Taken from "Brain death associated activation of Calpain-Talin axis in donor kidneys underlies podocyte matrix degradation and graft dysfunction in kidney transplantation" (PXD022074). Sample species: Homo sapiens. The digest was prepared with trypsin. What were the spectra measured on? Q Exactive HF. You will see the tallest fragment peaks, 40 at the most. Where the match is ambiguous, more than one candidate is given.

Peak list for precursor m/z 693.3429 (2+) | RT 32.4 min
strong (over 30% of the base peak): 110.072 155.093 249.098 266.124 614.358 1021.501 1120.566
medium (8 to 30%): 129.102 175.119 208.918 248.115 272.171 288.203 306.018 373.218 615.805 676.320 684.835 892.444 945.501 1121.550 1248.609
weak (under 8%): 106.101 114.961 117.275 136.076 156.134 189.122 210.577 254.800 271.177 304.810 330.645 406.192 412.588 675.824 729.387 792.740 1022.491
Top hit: HQVEYDQLTPR (confidence 0.99)
Modifications: none | Mass error: -1.6 ppm | Intensity explained: 68% | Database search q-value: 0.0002 | Organism: Homo sapiens
Matched peaks:
110.072	immonium H
136.076	immonium Y
175.119	y1
248.115	b2-H2O
249.098	b2-NH3
266.124	b2
272.171	y2
373.218	y3
614.358	y5
615.805	y10-H2O 2+
684.835	precursor-NH3 2+
729.387	y6
892.444	y7
1021.501	y8
1120.566	y9
1248.609	y10